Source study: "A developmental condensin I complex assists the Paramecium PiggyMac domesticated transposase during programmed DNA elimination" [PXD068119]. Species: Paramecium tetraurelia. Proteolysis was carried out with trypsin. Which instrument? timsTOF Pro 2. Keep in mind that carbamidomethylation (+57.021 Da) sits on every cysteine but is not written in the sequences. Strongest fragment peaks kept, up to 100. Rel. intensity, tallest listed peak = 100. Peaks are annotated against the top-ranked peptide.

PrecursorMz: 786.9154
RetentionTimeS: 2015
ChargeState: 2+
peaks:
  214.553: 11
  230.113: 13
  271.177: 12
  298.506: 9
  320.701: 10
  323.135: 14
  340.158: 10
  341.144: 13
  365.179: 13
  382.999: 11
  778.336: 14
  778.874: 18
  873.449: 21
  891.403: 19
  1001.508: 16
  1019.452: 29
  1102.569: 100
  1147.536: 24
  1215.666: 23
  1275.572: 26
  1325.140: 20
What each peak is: 230.11 b2 | 340.16 b3-H2O | 341.14 b3-NH3 | 1001.51 y8 | 1102.57 y9 | 1215.67 y10
Rank 1: QTQLTQEQIQEVK (good, 90%)
Mods: none
Chemical formula: C66H113N19O25
Theoretical neutral mass: 1571.8155 Da
Precursor mass error: +0.5 ppm
Matched intensity: 41%
Bond coverage: 4 of 12
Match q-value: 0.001
Taxon: Paramecium tetraurelia
Precursor neutral mass: 1571.816 Da